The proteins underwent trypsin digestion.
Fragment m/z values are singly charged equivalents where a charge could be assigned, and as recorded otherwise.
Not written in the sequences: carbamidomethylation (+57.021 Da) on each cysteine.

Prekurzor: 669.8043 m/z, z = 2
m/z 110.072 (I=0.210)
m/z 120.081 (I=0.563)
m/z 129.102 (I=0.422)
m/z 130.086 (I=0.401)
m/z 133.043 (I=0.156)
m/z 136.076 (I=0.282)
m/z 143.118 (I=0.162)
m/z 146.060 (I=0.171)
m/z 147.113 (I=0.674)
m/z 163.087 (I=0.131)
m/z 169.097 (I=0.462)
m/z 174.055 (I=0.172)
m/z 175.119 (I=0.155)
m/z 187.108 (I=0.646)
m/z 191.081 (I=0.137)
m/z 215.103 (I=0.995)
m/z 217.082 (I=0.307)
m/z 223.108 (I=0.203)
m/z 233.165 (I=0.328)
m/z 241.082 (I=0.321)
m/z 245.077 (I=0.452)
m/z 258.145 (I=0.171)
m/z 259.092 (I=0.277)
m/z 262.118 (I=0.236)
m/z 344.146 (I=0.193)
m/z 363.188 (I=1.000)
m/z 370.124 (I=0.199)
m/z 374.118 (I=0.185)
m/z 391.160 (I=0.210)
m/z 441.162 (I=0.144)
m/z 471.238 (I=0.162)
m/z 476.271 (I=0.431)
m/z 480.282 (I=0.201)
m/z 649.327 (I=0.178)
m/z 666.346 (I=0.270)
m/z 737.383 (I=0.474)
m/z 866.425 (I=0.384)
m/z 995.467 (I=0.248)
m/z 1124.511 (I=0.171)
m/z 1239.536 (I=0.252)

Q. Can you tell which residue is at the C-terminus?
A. Lysine, i.e. K.

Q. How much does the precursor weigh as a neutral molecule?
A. Applying (m/z − 1.00728) × 2 yields 1337.594 Da.

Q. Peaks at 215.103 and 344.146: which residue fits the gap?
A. Measured gap 129.043 versus residue mass 129.043: a match to glutamate (E).

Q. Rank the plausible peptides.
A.
#1 VDEEEAW(kyn)ISEK (confidence 90%)

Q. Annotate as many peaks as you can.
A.
363.188  y3
215.103  b2
147.113  y1
187.108  a2
737.383  y6
245.077  internal DE
476.271  y4
129.102  y1-H2O
130.086  y1-NH3
866.425  y7
241.082  internal EE-H2O
217.082  internal SE
259.092  internal EE
666.346  y5
1239.536  y10
995.467  y8
262.118  internal AW(kyn)
391.160  internal EAW(kyn)
344.146  b3
374.118  internal DEE
258.145  y2-H2O
1124.511  y9

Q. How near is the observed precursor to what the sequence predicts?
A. From the calculated m/z, 669.8066, an error of -3.5 ppm follows.